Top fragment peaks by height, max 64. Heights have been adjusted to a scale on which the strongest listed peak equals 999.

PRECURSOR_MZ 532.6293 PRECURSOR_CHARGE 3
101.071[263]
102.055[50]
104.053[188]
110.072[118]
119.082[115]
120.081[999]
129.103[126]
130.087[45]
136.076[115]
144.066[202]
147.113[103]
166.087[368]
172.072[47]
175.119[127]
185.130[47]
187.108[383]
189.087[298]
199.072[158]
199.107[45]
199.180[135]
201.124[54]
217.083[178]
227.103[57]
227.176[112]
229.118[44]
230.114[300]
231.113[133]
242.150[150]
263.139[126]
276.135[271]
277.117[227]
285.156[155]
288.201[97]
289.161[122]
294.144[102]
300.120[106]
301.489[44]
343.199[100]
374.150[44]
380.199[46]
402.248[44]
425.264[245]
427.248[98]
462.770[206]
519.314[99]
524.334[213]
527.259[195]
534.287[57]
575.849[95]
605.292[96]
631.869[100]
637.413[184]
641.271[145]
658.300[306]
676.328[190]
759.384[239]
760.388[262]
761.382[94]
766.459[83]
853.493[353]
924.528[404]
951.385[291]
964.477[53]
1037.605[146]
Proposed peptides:
#1 DTTQLLASELVHLR, 99%
Chemical formula: C69H118N20O23 | Calculated monoisotopic mass: 1594.8679 Da | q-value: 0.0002 | Species: Gallus gallus | Measured neutral mass: 1594.866 Da | Residues whose order the peaks leave open: D1-T2, T3-Q4
Annotated peaks: 101.07 (imm Q); 102.06 (imm E); 110.07 (imm H); 175.12 (y1+); 189.09 (a2+); 199.07 (b2-H2O+); 217.08 (b2+); 288.20 (y2+); 300.12 (b3-H2O+); 343.20 (internal TQL); 425.26 (y3+); 427.25 (y7++); 462.77 (y8++); 519.31 (y9++); 524.33 (y4+); 575.85 (y10++); 637.41 (y5+); 766.46 (y6+); 853.49 (y7+); 924.53 (y8+); 1037.61 (y9+)

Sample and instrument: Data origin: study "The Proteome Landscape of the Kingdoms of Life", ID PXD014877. Sample details: organism: Gallus gallus; fraction: high-pH fraction 7. enzyme=trypsin. The instrument was Q Exactive, and the fragmentation method was HCD.